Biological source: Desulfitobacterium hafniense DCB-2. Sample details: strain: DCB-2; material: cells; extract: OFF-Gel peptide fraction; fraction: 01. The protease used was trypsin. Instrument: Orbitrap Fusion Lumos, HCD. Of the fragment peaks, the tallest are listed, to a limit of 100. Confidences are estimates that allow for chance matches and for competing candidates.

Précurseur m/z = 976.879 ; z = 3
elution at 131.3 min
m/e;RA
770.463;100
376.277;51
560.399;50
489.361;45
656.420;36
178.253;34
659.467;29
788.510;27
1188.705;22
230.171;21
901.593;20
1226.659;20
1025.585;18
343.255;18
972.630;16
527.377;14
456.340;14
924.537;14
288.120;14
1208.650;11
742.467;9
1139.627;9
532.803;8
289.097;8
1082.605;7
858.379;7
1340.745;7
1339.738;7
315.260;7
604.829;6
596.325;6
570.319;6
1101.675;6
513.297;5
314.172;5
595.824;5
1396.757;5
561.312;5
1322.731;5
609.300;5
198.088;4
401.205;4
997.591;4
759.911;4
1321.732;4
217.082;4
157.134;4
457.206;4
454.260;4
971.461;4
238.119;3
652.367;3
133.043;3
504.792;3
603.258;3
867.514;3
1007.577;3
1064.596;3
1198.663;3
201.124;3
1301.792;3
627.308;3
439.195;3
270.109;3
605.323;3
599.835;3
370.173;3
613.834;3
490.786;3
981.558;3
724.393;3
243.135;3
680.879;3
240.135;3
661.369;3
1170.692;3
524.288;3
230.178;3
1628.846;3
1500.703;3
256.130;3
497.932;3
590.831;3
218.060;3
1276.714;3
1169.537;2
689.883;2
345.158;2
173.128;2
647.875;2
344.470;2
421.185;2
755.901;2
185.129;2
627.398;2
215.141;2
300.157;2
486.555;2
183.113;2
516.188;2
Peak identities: y1 +K[+229.1629] (376.277); y2 +L (489.361); y3 +A (560.399); y4 +V (659.467); y5 +E (788.510); y6 +I (901.593); y7 +A (972.630); y8 +E (1101.675); y9 +S (1188.705); y10 +I (1301.792); b1 +[+229.1629]-I (343.255); b2 +L (456.340); b3 +A (527.377); b4 +E (656.420); b5 +N (770.463); b6 +P (867.514); b7 +G (924.537); b8 +T (1025.585); b9 +G (1082.605); b10 +G (1139.627); b11 +S (1226.659); b12 +L (1339.738); b13 +G (1396.757); y9-H2O (1170.692); b8-H2O (1007.577); b9-H2O (1064.596); b11-H2O (1208.650); b12-H2O (1321.732); a1 (315.260); a5 (742.467); a8 (997.591); a11 (1198.663); internal LA-CO (157.134); internal SL-CO (173.128); internal SL-H2O (183.113); internal LA (185.129); internal SL (201.124); internal IE-CO (215.141); internal SE (217.082); internal GC[+57.0215] (218.060); internal PGT-H2O (238.119); internal IE (243.135); internal PGT (256.130); internal SEA-H2O (270.109); internal SEA (288.120); internal GC[+57.0215]A (289.097); internal EVA (300.157); internal LAE (314.172); internal C[+57.0215]AI (345.158); internal NPGT (370.173); internal AISE (401.205); internal PGTGGS (457.206); immonium C(cam) (133.043); cleaved tag (230.171); b12-H2O iso1 (1322.731); b12 iso1 (1340.745)
Candidates, best first: {"[+229.1629]-ILAENPGTGGSLGC[+57.0215]AISEAIEVALK[+229.1629]": "99%"}
PTMs: a TMT 6/10/11-plex tag on the N-terminus, carbamidomethylation on C14 and a TMT 6/10/11-plex tag on K25; Chemical formula: C122[13C]8H220N30[15N]2O41S; Theoretical neutral mass: 2927.6044 Da; Share of listed intensity explained: 79%; Backbone bonds with an ion: 23 of 24; Neutral mass: 2927.615 Da; Order taken from the database: C14-A15